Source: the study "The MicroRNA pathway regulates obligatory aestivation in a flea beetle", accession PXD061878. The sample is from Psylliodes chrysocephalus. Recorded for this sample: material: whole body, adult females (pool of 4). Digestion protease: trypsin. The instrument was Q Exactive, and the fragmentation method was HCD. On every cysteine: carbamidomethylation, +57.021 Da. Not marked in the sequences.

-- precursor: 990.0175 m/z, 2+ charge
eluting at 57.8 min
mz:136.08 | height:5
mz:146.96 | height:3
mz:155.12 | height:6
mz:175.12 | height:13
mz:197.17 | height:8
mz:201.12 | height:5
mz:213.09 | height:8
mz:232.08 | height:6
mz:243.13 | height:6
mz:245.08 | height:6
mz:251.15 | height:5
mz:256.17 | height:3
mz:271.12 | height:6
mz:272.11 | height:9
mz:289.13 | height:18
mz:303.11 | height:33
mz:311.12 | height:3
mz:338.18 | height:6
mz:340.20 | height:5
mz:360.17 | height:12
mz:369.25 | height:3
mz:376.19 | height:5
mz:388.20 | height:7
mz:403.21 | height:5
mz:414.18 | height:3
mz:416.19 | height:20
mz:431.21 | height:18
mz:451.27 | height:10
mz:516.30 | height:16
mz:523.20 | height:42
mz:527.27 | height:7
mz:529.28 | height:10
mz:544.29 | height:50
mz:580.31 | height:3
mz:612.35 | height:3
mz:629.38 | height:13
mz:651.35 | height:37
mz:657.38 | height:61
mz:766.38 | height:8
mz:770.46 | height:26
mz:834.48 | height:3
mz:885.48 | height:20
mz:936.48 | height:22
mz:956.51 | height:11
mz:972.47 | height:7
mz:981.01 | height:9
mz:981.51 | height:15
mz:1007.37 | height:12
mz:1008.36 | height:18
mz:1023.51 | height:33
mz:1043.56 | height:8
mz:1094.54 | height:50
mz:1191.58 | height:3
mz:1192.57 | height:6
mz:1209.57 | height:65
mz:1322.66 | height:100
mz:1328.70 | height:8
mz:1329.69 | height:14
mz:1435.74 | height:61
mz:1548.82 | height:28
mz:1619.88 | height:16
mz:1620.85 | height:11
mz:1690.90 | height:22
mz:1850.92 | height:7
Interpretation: KCAALILDASGLDAELYR
Posterior probability: 0.99
Alternatives: nothing close
Modifications: only the fixed ones
Calculated mass: 1978.0194 Da
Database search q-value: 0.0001
From protein: Myosin motor domain-containing protein (PSYICH_LOCUS1747, A0A9P0CIC5)
Residues: 738-755
Protein's organism: Psylliodes chrysocephalus
Precursor neutral mass: 1978.020 Da
Residues whose order the peaks leave open: G11-L12
Fragment assignments:
ion	m/z
imm(Y)	136.08
y1	175.12
int(CA)	232.08
int(EL)	243.13
int(AAL)	256.17
b2-H2O	271.12
b2-NH3	272.11
b2	289.13
int(CAA)	303.11
y2	338.18
b3	360.17
int(AALI)	369.25
a4	403.21
b4-NH3	414.18
int(CAAL)	416.19
b4	431.21
y3	451.27
a5	516.30
b5-NH3	527.27
b5	544.29
y4	580.31
a6	629.38
y5	651.35
b6	657.38
y6	766.38
b7	770.46
b8	885.48
y8	936.48
b9	956.51
precursor-H2O^2	981.01
precursor-NH3^2	981.51
y9	1023.51
b10	1043.56
y10	1094.54
y11-H2O	1191.58
y11	1209.57
y12	1322.66
b13	1328.70
y13	1435.74
y14	1548.82
y15	1619.88
y16	1690.90
y17	1850.92